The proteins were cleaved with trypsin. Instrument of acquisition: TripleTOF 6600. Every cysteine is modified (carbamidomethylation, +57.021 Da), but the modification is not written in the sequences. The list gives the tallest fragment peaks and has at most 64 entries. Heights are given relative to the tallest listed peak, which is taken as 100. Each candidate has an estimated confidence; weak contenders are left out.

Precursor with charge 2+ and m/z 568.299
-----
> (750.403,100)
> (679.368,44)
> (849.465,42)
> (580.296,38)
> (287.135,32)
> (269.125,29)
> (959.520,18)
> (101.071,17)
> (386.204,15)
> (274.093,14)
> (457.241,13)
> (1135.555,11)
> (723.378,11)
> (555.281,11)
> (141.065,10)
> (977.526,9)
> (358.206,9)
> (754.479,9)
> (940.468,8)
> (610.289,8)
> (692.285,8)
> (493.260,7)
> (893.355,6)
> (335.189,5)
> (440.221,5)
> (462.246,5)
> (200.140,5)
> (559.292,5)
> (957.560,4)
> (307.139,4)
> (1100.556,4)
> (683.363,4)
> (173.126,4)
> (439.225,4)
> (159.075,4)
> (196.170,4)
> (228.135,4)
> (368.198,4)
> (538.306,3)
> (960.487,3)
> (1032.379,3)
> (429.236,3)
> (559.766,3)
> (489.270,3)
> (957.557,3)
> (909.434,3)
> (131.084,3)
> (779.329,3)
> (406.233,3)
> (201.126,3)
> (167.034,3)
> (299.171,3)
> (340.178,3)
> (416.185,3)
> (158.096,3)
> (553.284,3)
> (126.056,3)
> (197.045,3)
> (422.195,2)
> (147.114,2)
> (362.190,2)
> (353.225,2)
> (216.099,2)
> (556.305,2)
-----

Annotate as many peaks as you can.
147.114 -> y1, 679.368 -> y5, 340.178 -> y5^2, 750.403 -> y6, 849.465 -> y7, 216.099 -> b2, 287.135 -> b3, 386.204 -> b4, 457.241 -> b5, 269.125 -> b3-H2O, 368.198 -> b4-H2O, 439.225 -> b5-H2O, 440.221 -> b5-NH3, 559.292 -> parent-H2O^2, 299.171 -> internal QAV, 101.071 -> immonium Q

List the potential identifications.
#1 SQAVAWMKSK	95%